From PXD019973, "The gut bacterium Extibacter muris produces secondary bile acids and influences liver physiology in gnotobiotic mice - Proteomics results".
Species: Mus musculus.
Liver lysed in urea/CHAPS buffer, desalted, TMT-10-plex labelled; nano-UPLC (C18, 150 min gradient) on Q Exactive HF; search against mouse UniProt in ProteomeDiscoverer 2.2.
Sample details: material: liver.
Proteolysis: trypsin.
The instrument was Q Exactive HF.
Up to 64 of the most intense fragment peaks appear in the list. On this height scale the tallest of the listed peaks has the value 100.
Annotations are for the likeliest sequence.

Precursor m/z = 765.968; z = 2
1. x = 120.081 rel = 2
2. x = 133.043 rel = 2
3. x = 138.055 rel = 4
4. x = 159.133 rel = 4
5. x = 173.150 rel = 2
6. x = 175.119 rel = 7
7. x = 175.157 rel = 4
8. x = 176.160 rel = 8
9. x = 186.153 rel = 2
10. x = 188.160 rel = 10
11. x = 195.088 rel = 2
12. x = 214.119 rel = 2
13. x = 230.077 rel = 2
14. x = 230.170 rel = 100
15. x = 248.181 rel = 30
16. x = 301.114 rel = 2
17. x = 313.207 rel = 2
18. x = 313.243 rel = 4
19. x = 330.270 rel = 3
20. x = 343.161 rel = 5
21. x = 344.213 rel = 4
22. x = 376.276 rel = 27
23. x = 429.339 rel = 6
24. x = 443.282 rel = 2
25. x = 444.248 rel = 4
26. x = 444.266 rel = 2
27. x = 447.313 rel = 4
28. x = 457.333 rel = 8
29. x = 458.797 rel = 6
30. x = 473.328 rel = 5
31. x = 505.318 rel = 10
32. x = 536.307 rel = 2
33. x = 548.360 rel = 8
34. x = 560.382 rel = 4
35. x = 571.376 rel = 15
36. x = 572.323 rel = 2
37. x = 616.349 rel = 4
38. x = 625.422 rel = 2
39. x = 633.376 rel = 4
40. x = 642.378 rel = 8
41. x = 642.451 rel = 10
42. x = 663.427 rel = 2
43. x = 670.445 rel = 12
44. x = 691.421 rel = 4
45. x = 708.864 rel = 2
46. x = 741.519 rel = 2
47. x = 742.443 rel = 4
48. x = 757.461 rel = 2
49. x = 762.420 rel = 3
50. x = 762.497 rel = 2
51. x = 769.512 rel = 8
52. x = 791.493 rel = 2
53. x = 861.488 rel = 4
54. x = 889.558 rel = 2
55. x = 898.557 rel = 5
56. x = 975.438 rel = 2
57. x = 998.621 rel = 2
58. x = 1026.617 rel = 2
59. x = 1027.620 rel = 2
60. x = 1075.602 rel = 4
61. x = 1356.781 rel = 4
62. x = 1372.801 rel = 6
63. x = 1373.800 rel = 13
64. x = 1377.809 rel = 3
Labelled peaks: y1 +K(+229.16) = 376.276, y2 +E = 505.318, y3 +Q = 633.376, y4 +E = 762.420, y5 +V = 861.488, b2 +K(+229.16)V = 457.333, b3 +N = 571.376, b4 +V = 670.445, b5 +V = 769.512, b6 +E = 898.557, b7 +Q = 1026.617, y3-NH3 = 616.349, a1 = 330.270, a2 = 429.339, a4 = 642.451, a5 = 741.519, a7 = 998.621, whole tag = 230.170, b7 isotope = 1027.620
Candidate sequences:
- K(+229.16)VNVVEQEK(+229.16) (fairly high)
Calculated mass: 1529.9183 Da
Intensity explained: 54%
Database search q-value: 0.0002
Measured neutral mass: 1529.921 Da